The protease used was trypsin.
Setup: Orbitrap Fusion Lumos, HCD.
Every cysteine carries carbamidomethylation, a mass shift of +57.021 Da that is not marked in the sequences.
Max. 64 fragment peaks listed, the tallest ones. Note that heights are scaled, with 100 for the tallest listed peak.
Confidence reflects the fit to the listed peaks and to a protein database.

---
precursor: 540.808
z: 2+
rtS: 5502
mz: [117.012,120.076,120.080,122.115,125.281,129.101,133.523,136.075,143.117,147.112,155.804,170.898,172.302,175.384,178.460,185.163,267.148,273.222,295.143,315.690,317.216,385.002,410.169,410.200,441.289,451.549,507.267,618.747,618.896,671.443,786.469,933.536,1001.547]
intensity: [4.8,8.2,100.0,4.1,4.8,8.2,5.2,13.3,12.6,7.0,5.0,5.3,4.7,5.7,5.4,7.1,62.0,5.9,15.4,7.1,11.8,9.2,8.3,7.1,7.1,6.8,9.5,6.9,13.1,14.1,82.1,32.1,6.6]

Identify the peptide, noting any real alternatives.
FFDIQLGIK
Reliability: confident

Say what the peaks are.
147.112: y1, 317.216: y3, 671.443: y6, 786.469: y7, 933.536: y8, 295.143: b2, 410.169: b3, 129.101: y1-H2O, 267.148: a2, 120.080: immonium F